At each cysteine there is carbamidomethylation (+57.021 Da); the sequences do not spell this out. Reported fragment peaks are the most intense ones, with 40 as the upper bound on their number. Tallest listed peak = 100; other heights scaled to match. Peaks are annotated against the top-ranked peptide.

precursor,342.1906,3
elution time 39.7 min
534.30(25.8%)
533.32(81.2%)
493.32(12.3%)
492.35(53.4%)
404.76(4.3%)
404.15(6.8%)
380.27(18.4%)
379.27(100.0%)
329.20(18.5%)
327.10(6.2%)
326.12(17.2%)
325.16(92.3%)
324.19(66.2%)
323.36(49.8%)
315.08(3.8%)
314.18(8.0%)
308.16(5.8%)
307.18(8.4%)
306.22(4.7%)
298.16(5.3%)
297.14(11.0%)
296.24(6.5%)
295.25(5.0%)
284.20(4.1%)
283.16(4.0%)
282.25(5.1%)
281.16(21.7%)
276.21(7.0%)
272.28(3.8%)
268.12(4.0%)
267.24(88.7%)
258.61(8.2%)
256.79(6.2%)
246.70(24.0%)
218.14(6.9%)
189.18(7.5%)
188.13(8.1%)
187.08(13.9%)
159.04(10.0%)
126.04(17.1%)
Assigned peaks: 218.14 = y2 +AK, 533.32 = y4 +WE, 267.24 = y4^2, 379.27 = b4, 492.35 = b5 +L, 246.70 = b5^2, 329.20 = y3-H2O, 159.04 = immonium W, 380.27 = b4 isotope, 493.32 = b5 isotope, 534.30 = y4 isotope
First choice: HGLALWEAK, 0.90
Modified residues: none; Calculated mass: 1023.5502 Da; Mass error: -0.2 ppm; Explained intensity: 52%; Backbone bonds with an ion: 3 of 8; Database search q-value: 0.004; Order not shown by the fragments: H1-A4, W6-E7, A8-K9

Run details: enzyme=trypsin. The instrument in this experiment was LTQ Orbitrap Elite; ions were fragmented by CID. Fragment m/z values are accurate only to about 0.5.